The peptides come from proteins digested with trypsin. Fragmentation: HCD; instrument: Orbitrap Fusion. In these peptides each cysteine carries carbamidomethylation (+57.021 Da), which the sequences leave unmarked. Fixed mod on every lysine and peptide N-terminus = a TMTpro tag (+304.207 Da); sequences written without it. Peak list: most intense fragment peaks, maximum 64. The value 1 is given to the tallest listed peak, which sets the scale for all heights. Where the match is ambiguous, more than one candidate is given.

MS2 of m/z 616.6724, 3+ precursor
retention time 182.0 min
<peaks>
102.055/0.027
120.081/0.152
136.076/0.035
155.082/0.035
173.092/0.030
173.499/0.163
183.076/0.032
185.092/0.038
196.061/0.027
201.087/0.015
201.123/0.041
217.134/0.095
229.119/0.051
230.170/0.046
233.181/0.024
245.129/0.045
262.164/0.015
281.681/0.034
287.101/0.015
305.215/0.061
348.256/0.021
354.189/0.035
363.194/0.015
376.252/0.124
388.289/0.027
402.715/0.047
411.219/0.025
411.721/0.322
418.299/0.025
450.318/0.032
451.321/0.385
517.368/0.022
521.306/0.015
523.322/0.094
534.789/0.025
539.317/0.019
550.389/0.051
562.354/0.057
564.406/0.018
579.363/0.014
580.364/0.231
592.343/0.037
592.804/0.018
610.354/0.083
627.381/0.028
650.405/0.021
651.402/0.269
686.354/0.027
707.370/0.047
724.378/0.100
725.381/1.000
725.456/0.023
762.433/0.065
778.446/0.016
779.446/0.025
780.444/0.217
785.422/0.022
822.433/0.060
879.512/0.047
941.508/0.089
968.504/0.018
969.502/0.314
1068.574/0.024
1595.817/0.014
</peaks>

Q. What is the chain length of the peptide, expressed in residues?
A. It has 11 residues.

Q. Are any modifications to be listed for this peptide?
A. The answer is no.

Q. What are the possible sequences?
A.
* AFSDPFVEAEK [almost certain, 99%]

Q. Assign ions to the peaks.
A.
y(1)	451.321
y(2)	580.364
y(3)	651.402
y(4)	780.444
y(5)	879.512
b(1)	376.252
b(2)	523.322
b(3)	610.354
b(4)	725.381
b(5)	822.433
b(6)	969.502
b(7)	1068.574
y(2)-H2O	562.354
y(2)-H2O^2+	281.681
y(4)-H2O	762.433
b(3)-H2O	592.343
b(4)-H2O	707.370
a(1)	348.256
a(6)	941.508
internal EA-CO	173.092
internal EA-H2O	183.076
internal EA	201.087
internal VE-CO	201.123
internal PF-CO	217.134
internal VE	229.119
internal PF	245.129
imm(E)	102.055
imm(F)	120.081
tag ion	305.215

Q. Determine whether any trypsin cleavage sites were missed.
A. There are none.